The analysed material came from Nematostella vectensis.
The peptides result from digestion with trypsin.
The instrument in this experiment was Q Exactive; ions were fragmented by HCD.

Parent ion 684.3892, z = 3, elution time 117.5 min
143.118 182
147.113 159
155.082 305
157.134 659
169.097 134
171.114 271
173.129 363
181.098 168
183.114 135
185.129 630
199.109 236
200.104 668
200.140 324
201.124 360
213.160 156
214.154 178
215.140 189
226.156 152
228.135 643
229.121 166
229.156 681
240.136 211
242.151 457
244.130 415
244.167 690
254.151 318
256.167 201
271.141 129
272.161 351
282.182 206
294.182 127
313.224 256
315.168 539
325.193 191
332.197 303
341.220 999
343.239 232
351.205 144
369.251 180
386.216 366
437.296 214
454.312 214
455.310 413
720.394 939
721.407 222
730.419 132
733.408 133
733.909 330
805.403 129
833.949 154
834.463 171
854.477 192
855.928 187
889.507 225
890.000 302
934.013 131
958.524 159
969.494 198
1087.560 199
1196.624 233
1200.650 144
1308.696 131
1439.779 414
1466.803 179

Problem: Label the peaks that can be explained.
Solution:
ion	m/z
y1 +K	147.113
y2 +P	244.167
y3 +V	343.239
y7	730.419
y9 +DL	958.524
y10 +E	1087.560
y11 +I	1200.650
y14 +PAA	1439.779
y14²⁺	720.394
y16²⁺ +NL	833.949
y18²⁺ +SL	934.013
b2 +LA	185.129
b3 +S	272.161
y2-H2O	226.156
b3-H2O	254.151
a2	157.134
PAA internal	240.136
AAI internal	256.167
LPA internal	282.182
SLN internal	315.168
LNL internal	341.220

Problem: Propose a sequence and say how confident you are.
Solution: LASLNLPAAIEDLSGDKVPK
Match probability: 99%

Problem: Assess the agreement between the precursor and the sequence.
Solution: Referenced to the computed m/z of 684.3843, the error is +7.2 ppm.

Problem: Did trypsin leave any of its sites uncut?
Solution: Number missed: 1, directly after K17.